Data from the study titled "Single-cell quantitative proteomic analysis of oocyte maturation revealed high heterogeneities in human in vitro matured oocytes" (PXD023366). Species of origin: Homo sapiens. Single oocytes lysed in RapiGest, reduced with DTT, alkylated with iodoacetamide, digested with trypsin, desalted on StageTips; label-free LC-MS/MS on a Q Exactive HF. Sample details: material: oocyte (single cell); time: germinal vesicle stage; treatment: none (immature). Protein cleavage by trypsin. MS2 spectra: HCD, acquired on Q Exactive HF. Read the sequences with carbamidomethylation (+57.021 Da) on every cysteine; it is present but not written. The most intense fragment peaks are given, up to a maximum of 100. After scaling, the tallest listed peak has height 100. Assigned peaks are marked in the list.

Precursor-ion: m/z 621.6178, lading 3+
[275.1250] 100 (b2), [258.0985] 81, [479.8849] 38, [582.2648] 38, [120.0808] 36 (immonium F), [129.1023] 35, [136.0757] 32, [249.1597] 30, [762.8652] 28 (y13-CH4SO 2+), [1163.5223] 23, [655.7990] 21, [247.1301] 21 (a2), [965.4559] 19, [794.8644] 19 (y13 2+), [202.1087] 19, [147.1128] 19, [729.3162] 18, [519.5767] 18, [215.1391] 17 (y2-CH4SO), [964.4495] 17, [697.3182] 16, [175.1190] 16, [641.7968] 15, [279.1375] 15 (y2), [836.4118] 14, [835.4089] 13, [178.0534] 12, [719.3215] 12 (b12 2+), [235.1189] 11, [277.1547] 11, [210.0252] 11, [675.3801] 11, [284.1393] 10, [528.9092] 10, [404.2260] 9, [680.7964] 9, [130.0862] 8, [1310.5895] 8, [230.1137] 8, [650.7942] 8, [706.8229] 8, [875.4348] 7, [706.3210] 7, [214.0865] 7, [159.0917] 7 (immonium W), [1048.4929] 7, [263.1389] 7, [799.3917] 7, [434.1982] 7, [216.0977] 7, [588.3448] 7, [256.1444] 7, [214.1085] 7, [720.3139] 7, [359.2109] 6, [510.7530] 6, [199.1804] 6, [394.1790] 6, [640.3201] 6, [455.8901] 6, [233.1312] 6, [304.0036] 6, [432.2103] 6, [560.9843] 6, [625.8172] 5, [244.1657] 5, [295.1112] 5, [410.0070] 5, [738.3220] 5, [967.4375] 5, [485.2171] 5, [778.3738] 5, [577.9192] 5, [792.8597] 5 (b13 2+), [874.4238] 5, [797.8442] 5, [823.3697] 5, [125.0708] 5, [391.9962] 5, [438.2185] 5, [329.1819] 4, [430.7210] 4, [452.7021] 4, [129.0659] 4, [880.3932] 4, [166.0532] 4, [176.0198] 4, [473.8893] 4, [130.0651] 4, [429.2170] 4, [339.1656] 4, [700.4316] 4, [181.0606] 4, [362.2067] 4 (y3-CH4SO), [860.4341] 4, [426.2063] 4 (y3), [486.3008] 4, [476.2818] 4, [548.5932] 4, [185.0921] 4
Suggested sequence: HHPWAERPSSHDFM(ox)I - 0.60; or another sequence or form - 0.40
Another precursor seems to contribute: YLECSALTQR (2+, m/z 620.80): y1 = 175.1190 | b2 = 277.1547 | y3 = 404.2260 | y5 = 588.3448 | y6 = 675.3801 | y7 = 835.4089 | y8 = 964.4495